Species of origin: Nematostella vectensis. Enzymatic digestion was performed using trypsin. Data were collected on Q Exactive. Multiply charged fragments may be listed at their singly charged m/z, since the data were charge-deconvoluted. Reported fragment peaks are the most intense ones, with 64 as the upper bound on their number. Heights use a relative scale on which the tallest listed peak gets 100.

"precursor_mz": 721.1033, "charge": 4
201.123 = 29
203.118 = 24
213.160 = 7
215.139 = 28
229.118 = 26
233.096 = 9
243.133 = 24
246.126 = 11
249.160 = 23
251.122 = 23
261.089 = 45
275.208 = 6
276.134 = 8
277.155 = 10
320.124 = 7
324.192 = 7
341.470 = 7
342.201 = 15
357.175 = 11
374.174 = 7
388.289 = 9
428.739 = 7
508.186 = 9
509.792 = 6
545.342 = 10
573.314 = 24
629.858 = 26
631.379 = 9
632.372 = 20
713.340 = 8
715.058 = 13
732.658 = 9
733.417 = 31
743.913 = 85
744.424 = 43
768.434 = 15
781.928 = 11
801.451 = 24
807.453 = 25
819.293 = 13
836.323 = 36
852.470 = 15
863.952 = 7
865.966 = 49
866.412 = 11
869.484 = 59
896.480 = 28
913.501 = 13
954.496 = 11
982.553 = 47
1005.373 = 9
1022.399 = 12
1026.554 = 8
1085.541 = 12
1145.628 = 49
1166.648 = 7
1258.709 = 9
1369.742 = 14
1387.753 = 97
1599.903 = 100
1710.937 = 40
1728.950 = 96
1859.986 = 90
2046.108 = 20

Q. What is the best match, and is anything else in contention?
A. FMNDQEAWMELVELYITHQDLKK - near certain, 99%

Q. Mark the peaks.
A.
201.123 internal VE-CO
213.160 internal LV
215.139 internal IT
229.118 internal VE
233.096 internal ME-CO
243.133 internal EL
249.160 internal LY-CO
251.122 a2+
261.089 internal ME
275.208 y2+
277.155 internal LY
324.192 internal ELV-H2O
342.201 internal ELV
357.175 internal QDL
374.174 internal MEL
388.289 y3+
508.186 b4+
573.314 y9++
629.858 y10++
631.379 y5+
743.913 y12++
768.434 y6+
819.293 b7-NH3+
836.323 b7+
869.484 y7+
982.553 y8+
1005.373 b8-NH3+
1022.399 b8+
1145.628 y9+
1258.709 y10+
1369.742 y11-H2O+
1387.753 y11+
1599.903 y13+
1710.937 y14-H2O+
1728.950 y14+
1859.986 y15+

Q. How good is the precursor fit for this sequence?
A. Theoretical m/z = 721.1029, thus error = +0.5 ppm.

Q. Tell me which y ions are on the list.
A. y2, y3, y5, y6, y7, y8, y9, y10, y11, y12, y13, y14 and y15.

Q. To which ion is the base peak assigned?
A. m/z: 1599.903 | Ion: y13+ | Description: the last 13 residues (LVELYITHQDLKK), charge 1+